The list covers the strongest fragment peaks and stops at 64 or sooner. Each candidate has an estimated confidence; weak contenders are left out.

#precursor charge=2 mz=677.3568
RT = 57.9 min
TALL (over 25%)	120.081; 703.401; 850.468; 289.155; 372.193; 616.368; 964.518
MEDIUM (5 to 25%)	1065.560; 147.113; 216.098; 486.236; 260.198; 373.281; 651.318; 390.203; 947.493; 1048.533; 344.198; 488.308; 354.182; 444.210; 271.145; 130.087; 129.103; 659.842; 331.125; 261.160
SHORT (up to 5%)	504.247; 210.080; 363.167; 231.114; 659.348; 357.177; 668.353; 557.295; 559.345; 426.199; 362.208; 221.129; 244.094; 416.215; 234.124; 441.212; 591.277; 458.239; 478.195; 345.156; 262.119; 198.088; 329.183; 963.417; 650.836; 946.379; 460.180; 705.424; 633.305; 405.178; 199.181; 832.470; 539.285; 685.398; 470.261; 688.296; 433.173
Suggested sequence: (+42.01)-LFSNFSGADLLK
Confidence: secure, 99%
Lower-ranked matches: nothing close
Modified residues: acetylation on the N-terminus
Calculated mass: 1352.6976 Da
Protein match: Upstream-binding protein 1 (UBP1, Q9NZI7)
Precursor neutral mass: 1352.699 Da
Order not fixed by the main ion series: L1-S3
Assigned peaks: immonium F 120.081; y1-18 129.103; y1-17 130.087; y1 147.113; internal-SGA-18 198.088; internal-SGA 216.098; internal-NF-28 234.124; internal-GAD 244.094; y2 260.198; internal-NF 262.119; internal-SGAD 331.125; internal-GADL 357.177; a3 362.208; internal-FSGA 363.167; b3-18 372.193; y3 373.281; b3 390.203; b4-18 486.236; y4 488.308; b4 504.247; y5 559.345; y6 616.368; b5-18 633.305; b5 651.318; parent-18^2 668.353; y7 703.401; y8 850.468; y9-17 947.493; b9-18 963.417; y9 964.518

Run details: Sample source (organism): Homo sapiens. Digest: trypsin. The experiment used HCD for fragmentation.